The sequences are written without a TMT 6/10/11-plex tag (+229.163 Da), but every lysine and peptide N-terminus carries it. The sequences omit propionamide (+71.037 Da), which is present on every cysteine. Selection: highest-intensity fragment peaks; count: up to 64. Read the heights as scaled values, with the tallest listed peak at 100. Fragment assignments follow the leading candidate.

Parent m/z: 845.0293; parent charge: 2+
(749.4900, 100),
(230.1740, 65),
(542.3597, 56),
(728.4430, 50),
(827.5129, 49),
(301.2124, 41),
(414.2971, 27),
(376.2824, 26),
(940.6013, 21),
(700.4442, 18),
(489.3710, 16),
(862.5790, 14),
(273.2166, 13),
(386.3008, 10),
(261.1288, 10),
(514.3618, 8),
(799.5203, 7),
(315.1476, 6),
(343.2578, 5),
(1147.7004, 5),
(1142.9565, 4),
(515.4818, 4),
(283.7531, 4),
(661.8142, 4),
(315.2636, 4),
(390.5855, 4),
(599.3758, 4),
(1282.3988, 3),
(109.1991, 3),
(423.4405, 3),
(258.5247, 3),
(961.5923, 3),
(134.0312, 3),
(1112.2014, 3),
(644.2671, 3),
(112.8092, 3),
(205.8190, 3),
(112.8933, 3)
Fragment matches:
376.2824 → y1+ +K
489.3710 → y2+ +I
749.4900 → y4+ +PY
862.5790 → y5+ +I
301.2124 → b1+ +A
414.2971 → b2+ +L
542.3597 → b3+ +Q
728.4430 → b4+ +W
827.5129 → b5+ +V
940.6013 → b6+ +I
273.2166 → a1+
386.3008 → a2+
514.3618 → a3+
700.4442 → a4+
799.5203 → a5+
261.1288 → int. PY
230.1740 → whole tag
Sequence: ALQWVIPYIK (99%)
Modifications: only the fixed ones; Molecular formula: C78[13C]8H135N15[15N]2O17; Mass error: +0.6 ppm; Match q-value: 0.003; Taxon: Mus musculus

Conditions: Source species: Mus musculus. The sample: material: brain myelin; mixed conditions: wild type and FA2H knockout at 6, 13 and 17 months. Digestion protease: trypsin. The peptides were measured on LTQ Orbitrap Velos. Where isotope peaks gave a fragment's charge, it was converted to its singly charged m/z.